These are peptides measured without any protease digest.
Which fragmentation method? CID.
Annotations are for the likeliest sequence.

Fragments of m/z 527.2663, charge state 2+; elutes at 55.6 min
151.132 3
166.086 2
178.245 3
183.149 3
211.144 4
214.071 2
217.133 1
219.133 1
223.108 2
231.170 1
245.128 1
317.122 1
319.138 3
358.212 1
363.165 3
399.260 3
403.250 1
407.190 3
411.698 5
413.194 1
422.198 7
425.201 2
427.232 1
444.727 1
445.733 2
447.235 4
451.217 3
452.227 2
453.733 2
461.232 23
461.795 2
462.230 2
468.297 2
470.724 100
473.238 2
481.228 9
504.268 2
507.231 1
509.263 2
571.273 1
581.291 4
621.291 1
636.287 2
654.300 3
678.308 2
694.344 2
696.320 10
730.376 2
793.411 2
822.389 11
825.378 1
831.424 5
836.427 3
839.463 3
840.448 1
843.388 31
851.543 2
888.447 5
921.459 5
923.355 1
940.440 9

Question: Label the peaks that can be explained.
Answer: 166.086 [y1]; 183.149 [a2]; 211.144 [b2]; 217.133 [int. PF-CO]; 223.108 [y2]; 245.128 [int. PF]; 358.212 [b3]; 413.194 [y7-H2O 2+]; 422.198 [y7 2+]; 444.727 [b8 2+]; 470.724 [y8 2+]; 473.238 [b4]; 581.291 [y5]; 678.308 [y6-H2O]; 696.320 [y6]; 730.376 [b6]; 825.378 [y7-H2O]; 831.424 [b7]; 843.388 [y7]; 888.447 [b8]; 940.440 [y8]

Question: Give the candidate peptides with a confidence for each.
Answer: LPFDKETGF, probability 99%

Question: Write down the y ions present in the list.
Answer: y1, y2, y5, y6, y7 and y8.

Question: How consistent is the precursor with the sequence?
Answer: Since the calculated m/z is 527.2662, the error works out to +0.2 ppm.